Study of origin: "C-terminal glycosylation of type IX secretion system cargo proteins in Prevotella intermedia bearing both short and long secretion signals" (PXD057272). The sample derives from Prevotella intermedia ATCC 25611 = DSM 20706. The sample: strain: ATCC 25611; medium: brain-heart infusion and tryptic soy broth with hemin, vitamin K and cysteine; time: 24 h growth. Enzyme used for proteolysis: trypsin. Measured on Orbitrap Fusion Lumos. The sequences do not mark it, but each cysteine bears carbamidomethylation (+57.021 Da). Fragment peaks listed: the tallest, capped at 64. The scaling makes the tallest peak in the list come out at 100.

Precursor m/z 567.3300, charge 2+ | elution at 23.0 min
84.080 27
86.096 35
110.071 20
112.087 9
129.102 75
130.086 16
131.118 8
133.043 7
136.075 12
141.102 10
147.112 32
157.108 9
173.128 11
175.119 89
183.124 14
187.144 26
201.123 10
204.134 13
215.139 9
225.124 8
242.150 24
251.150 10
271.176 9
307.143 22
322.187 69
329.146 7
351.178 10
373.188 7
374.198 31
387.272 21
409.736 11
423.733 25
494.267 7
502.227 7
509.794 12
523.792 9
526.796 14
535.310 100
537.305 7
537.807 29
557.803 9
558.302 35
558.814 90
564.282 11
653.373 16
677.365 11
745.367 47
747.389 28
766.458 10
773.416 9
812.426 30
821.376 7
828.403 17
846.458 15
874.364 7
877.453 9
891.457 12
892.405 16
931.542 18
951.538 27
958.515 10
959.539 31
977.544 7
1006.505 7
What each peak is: [(175.119, "y1+ +R"), (387.272, "y3+ +VI"), (653.373, "y5+ +HE"), (766.458, "y6+ +L"), (951.538, "y8+ +GQ"), (183.124, "b1+ +(+26)-R"), (747.389, "b6+"), (374.198, "b6++"), (846.458, "b7+ +V"), (423.733, "b7++"), (959.539, "b8+ +I"), (157.108, "y1-H2O+"), (271.176, "y2-NH3+"), (351.178, "b3-NH3+"), (931.542, "a8+"), (558.814, "parent-NH3++"), (86.096, "immonium L/I"), (110.071, "immonium H"), (112.087, "immonium R-NH3")]
Possible identities:
#1 (+26)-RGQLHEVIR (60%)
#2 something unlisted (40%)
Measured neutral mass: 1132.645 Da